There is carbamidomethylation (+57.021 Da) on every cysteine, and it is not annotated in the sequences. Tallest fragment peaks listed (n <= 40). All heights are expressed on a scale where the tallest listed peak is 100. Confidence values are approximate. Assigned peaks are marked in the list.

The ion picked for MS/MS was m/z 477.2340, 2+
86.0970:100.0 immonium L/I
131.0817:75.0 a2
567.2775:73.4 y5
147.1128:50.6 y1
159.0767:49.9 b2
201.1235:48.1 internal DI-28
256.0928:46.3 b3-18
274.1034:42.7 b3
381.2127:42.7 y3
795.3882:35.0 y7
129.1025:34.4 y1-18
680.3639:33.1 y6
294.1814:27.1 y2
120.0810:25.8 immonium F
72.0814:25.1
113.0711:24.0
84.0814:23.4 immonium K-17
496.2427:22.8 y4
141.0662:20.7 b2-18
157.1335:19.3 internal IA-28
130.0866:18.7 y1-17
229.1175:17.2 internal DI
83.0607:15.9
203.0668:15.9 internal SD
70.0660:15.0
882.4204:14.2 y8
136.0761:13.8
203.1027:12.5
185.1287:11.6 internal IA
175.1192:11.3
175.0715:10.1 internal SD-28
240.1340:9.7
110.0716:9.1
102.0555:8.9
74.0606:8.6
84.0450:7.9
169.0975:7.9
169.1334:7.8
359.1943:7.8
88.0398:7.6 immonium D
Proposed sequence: ASDIADSFK - 99%
Calculated monoisotopic mass: 952.4502 Da; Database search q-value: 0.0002; Species: Caenorhabditis elegans; Measured neutral mass: 952.453 Da

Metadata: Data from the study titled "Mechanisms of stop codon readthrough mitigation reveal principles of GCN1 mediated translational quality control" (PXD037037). Organisms in this study: Caenorhabditis elegans and Homo sapiens. The peptides result from digestion with trypsin. The peptide ions were fragmented by HCD; the mass spectrometer was Q Exactive HF.